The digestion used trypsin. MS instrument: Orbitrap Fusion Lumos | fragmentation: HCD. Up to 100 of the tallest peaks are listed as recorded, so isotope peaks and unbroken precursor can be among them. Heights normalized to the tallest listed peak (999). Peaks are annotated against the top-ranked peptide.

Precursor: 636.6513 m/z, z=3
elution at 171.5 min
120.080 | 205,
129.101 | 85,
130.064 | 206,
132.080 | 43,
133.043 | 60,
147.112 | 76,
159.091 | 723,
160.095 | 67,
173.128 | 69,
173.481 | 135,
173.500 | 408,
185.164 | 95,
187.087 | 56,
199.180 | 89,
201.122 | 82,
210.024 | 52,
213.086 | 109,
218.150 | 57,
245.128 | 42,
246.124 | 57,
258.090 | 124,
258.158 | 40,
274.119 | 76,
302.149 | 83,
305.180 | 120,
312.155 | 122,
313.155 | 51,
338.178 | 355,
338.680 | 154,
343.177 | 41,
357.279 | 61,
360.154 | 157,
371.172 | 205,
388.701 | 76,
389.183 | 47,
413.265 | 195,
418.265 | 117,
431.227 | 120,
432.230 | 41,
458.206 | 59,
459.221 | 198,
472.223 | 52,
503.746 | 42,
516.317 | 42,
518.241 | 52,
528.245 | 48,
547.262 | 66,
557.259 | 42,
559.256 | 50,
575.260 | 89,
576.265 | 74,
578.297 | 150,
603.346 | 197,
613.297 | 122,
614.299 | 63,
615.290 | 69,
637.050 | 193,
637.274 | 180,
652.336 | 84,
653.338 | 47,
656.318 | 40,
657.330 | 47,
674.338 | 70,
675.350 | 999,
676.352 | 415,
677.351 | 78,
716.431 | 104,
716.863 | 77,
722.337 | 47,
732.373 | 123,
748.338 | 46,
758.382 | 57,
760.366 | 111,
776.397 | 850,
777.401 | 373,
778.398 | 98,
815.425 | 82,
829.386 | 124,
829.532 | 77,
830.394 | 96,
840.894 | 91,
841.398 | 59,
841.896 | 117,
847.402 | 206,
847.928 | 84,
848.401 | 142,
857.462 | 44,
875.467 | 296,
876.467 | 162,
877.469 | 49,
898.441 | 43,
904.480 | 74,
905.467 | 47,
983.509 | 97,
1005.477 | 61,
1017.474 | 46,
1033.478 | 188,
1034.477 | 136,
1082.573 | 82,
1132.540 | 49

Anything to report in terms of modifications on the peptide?
Yes, specifically carbamidomethylation on C13.

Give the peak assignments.
147.112: y1
218.150: y2
305.180: y3
418.265: y4
578.297: y5
675.350: y6
338.178: y6++
776.397: y7
388.701: y7++
875.467: y8
245.128: b2
360.154: b3
459.221: b4
613.297: b6
760.366: b7
847.402: b8
1033.478: b9
1132.540: b10
129.101: y1-H2O
201.122: y2-NH3
657.330: y6-H2O
758.382: y7-H2O
857.462: y8-H2O
829.386: b8-H2O
431.227: a4
732.373: a7
1005.477: a9
213.086: PD internal
246.124: SW-CO internal
258.090: PC[Carbamidomethyl] internal
274.119: SW internal
302.149: PGF internal
312.155: PDV internal
371.172: PC[Carbamidomethyl]I internal
389.183: PGFS internal
458.206: VTPC[Carbamidomethyl] internal
472.223: TPC[Carbamidomethyl]I internal
575.260: PGFSW internal
120.080: imm F
133.043: imm C(cam)
159.091: imm W
160.095: imm W 13C
313.155: PDV internal 13C
338.680: y6++ 13C
432.230: a4 13C
614.299: b6 13C
676.352: y6 13C
677.351: y6 13C2
777.401: y7 13C
778.398: y7 13C2
830.394: b8-H2O 13C
848.401: b8 13C
876.467: y8 13C
877.469: y8 13C2
1034.477: b9 13C

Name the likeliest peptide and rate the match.
FPDVPGFSWVTPC[Carbamidomethyl]ISAK (prob. 99%)